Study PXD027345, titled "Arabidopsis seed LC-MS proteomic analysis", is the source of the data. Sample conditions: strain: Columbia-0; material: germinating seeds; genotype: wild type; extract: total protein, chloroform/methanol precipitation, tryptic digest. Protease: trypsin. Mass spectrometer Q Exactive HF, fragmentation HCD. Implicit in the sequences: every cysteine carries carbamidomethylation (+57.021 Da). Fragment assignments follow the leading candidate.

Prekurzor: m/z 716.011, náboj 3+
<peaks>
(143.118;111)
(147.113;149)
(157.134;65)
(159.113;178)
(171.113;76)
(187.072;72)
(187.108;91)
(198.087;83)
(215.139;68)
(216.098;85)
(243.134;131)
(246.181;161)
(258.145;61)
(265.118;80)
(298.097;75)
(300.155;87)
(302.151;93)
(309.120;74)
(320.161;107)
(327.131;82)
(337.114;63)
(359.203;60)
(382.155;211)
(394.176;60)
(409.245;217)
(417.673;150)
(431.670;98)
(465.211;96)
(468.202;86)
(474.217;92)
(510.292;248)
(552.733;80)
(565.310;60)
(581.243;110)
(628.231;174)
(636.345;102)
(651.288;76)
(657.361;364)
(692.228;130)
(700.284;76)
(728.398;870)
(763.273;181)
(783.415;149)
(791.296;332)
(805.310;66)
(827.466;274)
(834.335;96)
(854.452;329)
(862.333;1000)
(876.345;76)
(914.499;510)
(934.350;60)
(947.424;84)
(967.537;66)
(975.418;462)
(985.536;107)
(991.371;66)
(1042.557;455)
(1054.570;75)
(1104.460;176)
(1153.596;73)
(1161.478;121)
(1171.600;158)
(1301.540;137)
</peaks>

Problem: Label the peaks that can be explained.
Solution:
- 147.113: y(1)
- 246.181: y(2)
- 409.245: y(3)
- 510.292: y(4)
- 657.361: y(5)
- 728.398: y(6)
- 827.466: y(7)
- 914.499: y(8)
- 985.536: y(9)
- 1042.557: y(10)
- 1171.600: y(11)
- 171.113: b(2)
- 468.202: b(4)
- 628.231: b(5)
- 791.296: b(6)
- 862.333: b(7)
- 431.670: b(7)^2
- 975.418: b(8)
- 1104.460: b(9)
- 552.733: b(9)^2
- 1161.478: b(10)
- 581.243: b(10)^2
- 1153.596: y(11)-18
- 1301.540: b(12)-18
- 143.118: a(2)
- 834.335: a(7)
- 947.424: a(8)
- 159.113: int SV-28
- 187.072: int EG
- 187.108: int SV
- 198.087: int GAS-18
- 215.139: int LE-28
- 216.098: int GAS
- 243.134: int LE
- 258.145: int ASV
- 265.118: int TY
- 298.097: int CH
- 300.155: int LEG
- 302.151: int AFT-18
- 320.161: int AFT

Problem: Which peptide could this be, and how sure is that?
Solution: AVCHCYALEGASVAFTYVK 0.99

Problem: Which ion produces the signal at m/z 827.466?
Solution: Peak m/z 827.466 -> y(7): the last 7 residues (VAFTYVK), charge 1+.

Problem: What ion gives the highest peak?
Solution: m/z 862.333 = b(7); the first 7 residues (AVCHCYA), charge 1+.

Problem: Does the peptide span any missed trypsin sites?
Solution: No site was missed.